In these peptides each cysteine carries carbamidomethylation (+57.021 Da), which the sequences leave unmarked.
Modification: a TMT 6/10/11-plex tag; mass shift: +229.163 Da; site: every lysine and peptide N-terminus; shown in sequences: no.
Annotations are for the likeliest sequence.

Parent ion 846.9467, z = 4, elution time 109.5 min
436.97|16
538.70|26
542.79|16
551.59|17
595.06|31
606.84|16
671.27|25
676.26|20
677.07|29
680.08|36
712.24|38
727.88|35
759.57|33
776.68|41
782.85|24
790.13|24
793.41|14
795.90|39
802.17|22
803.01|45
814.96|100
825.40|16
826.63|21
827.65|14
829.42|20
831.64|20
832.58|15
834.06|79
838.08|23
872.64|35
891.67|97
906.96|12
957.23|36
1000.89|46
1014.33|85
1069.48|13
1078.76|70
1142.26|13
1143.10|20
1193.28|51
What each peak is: 538.70 is y5²⁺, 712.24 is y8²⁺, 776.68 is y9²⁺, 891.67 is y11²⁺, 957.23 is y12²⁺, 1014.33 is y13²⁺, 1078.76 is y14²⁺, 1143.10 is y15²⁺, 1193.28 is y16²⁺, 795.90 is y16³⁺, 759.57 is b5, 872.64 is b6, 436.97 is b6²⁺, 1000.89 is b7, 551.59 is b8²⁺, 831.64 is y3-NH3, 595.06 is y11³⁺ or y6²⁺
Hits:
* QEASNLQTQENMTEEAYINLDKK (99%)
Elemental formula: C136[13C]12H241N34[15N]3O50S
Monoisotopic mass: 3383.7487 Da
Precursor mass error: +2.6 ppm
Share of listed intensity explained: 53%
Cleavages seen: 11 of 22
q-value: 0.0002
Source protein: Nesprin-2 (SYNE2, Q8WXH0)
Position in protein: 4510-4532
Protein's organism: Homo sapiens
Observed mass: 3383.758 Da

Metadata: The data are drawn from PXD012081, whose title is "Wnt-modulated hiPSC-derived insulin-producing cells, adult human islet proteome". Sample from Homo sapiens. Recorded for this sample: run type: fraction series; material: hiPSC-derived pancreatic endocrine cells and adult pancreatic islets (mixed in TMT pool); extract: basic pH reversed-phase peptide fraction. The enzyme used for digestion was trypsin. The instrument was Orbitrap Fusion, and the fragmentation method was CID. Expect fragment mass errors of up to 0.5 m/z.